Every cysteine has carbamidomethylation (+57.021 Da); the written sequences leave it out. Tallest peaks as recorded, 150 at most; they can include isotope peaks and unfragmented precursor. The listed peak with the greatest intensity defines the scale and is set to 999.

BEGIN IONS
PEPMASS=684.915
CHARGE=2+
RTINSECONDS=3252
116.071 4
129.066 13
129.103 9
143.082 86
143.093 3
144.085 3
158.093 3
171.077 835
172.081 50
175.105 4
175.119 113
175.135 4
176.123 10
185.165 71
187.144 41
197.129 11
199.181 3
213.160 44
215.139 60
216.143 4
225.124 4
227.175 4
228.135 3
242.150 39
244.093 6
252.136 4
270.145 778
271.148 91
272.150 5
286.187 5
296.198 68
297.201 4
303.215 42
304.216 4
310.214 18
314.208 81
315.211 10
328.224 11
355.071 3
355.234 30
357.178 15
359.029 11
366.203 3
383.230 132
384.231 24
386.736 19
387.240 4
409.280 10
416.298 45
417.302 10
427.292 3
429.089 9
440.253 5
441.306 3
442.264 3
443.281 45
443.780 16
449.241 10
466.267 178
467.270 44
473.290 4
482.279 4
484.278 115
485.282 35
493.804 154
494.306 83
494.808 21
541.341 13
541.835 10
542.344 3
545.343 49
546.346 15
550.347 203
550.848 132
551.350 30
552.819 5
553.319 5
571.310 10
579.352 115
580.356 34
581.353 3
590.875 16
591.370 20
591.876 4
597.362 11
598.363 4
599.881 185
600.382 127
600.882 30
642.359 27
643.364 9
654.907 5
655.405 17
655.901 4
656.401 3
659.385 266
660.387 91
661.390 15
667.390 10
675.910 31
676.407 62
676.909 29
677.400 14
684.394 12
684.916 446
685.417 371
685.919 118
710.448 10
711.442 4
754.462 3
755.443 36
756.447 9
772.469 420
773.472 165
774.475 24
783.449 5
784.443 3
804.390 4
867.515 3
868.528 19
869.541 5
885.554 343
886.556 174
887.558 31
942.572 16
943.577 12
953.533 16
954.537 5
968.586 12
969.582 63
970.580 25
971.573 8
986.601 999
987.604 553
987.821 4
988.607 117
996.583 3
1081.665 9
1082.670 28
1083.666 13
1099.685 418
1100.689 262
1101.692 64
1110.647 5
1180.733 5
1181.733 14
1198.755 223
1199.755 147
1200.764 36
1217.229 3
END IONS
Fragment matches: [(175.119, "y1"), (303.215, "y2"), (416.298, "y3"), (545.343, "y4"), (659.385, "y5"), (772.469, "y6"), (386.736, "y6++"), (885.554, "y7"), (443.281, "y7++"), (986.601, "y8"), (493.804, "y8++"), (1099.685, "y9"), (550.347, "y9++"), (1198.755, "y10"), (599.881, "y10++"), (171.077, "b1"), (270.145, "b2"), (383.230, "b3"), (484.278, "b4"), (597.362, "b5"), (710.448, "b6"), (953.533, "b8"), (158.093, "y1-NH3"), (286.187, "y2-NH3"), (642.359, "y5-NH3"), (754.462, "y6-H2O"), (755.443, "y6-NH3"), (868.528, "y7-NH3"), (968.586, "y8-H2O"), (969.582, "y8-NH3"), (541.341, "y9-H2O++"), (541.835, "y9-NH3++"), (1181.733, "y10-NH3"), (590.875, "y10-H2O++"), (591.370, "y10-NH3++"), (252.136, "b2-H2O"), (366.203, "b3-NH3"), (466.267, "b4-H2O"), (579.352, "b5-H2O"), (143.082, "a1"), (242.150, "a2"), (355.234, "a3"), (675.910, "p-H2O++"), (676.407, "p-NH3++"), (684.916, "p++"), (185.165, "internal-VI-CO"), (187.144, "internal-IT-CO"), (197.129, "internal-IT-H2O"), (199.181, "internal-LL-CO"), (213.160, "internal-VI"), (215.139, "internal-IT"), (227.175, "internal-LL"), (228.135, "internal-LN"), (244.093, "internal-NE"), (296.198, "internal-VIT-H2O"), (310.214, "internal-ITL-H2O"), (314.208, "internal-VIT"), (328.224, "internal-ITL"), (357.178, "internal-LNE"), (427.292, "internal-VITL"), (441.306, "internal-ITLL"), (442.264, "internal-TLLN"), (144.085, "a1 isotope"), (172.081, "b1 isotope"), (176.123, "y1 isotope"), (216.143, "internal-IT isotope"), (271.148, "b2 isotope"), (272.150, "b2 2nd isotope"), (297.201, "internal-VIT-H2O isotope"), (304.216, "y2 isotope"), (315.211, "internal-VIT isotope"), (384.231, "b3 isotope"), (387.240, "y6++ isotope"), (417.302, "y3 isotope"), (443.780, "y7++ isotope"), (467.270, "b4-H2O isotope"), (485.282, "b4 isotope"), (494.306, "y8++ isotope"), (494.808, "y8++ 2nd isotope"), (546.346, "y4 isotope"), (550.848, "y9++ isotope"), (551.350, "y9++ 2nd isotope"), (580.356, "b5-H2O isotope"), (591.876, "y10-NH3++ isotope"), (598.363, "b5 isotope"), (600.382, "y10++ isotope"), (600.882, "y10++ 2nd isotope"), (643.364, "y5-NH3 isotope"), (660.387, "y5 isotope"), (661.390, "y5 2nd isotope"), (676.909, "p-NH3++ isotope"), (685.417, "p++ isotope"), (685.919, "p++ 2nd isotope"), (756.447, "y6-NH3 isotope"), (773.472, "y6 isotope"), (774.475, "y6 2nd isotope"), (886.556, "y7 isotope"), (887.558, "y7 2nd isotope"), (954.537, "b8 isotope"), (970.580, "y8-NH3 isotope"), (987.604, "y8 isotope"), (988.607, "y8 2nd isotope"), (1100.689, "y9 isotope"), (1101.692, "y9 2nd isotope"), (1199.755, "y10 isotope"), (1200.764, "y10 2nd isotope")]
What it could be:
- (ac)-QVITLLNELKR (99%)
Bonds covered: 10 of 10
Species: Homo sapiens

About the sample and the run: The sample under study is from Homo sapiens. The protein sample was treated with trypsin for digestion. For these spectra the fragmentation method was HCD.